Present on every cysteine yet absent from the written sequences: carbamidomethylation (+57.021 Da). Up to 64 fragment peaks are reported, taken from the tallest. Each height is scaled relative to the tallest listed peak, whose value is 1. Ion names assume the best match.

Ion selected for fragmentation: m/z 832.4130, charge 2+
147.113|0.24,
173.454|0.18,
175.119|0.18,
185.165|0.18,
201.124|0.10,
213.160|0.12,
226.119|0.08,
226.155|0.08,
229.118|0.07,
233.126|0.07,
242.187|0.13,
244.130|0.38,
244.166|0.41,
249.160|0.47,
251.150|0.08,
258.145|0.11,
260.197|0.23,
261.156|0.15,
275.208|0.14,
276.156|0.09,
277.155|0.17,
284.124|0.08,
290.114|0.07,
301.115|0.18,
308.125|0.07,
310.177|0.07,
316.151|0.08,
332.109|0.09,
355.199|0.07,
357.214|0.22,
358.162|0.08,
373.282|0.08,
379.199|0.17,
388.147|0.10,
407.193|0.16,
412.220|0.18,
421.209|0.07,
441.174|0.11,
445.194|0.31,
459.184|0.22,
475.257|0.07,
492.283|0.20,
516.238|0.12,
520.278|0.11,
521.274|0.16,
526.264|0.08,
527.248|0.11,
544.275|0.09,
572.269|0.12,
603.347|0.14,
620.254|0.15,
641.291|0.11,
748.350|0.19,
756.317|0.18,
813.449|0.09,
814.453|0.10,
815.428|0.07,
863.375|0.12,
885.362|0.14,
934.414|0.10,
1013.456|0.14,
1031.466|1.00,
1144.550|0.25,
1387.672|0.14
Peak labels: 147.113 [y1 +K] | 276.156 [y2 +E] | 620.254 [y5 +NDD] | 748.350 [y6 +K] | 863.375 [y7 +D] | 934.414 [y8 +A] | 1031.466 [y9 +P] | 516.238 [y9²⁺] | 1144.550 [y10 +L] | 1387.672 [y13 +SGV] | 277.155 [b2 +IY] | 421.209 [b4 +SG] | 520.278 [b5 +V] | 258.145 [y2-H2O] | 1013.456 [y9-H2O] | 249.160 [a2] | 492.283 [a5] | 226.119 [int SGV-H2O] | 244.130 [int SGV] | 284.124 [int PAD] | 290.114 [int YSG-H2O] | 308.125 [int YSG] | 357.214 [int SGVL] | 407.193 [int YSGV] | 412.220 [int PADK] | 526.264 [int PADKN] | 641.291 [int PADKND]
Possible identities:
1. IYSGVLPADKNDDEK | 0.99
Modifications: none; Precursor error: +0.8 ppm; Matched intensity: 51%; Bonds covered: 10 of 14; From protein: Elongation factor G (fusA, D5REM4); Neutral mass: 1662.811 Da; Termini: one end was not made by the enzyme; Order not shown by the fragments: I1-Y2, S3-G4, N11-D13

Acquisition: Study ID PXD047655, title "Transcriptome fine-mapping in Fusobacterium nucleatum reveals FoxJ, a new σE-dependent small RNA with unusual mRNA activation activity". The biological material was derived from Fusobacterium nucleatum subsp. nucleatum ATCC 23726. Experimental condition: strain: ATCC 23726; material: cells; genome: NZ_CP028109.1. The sample was digested using trypsin. Acquired on Orbitrap Fusion with HCD.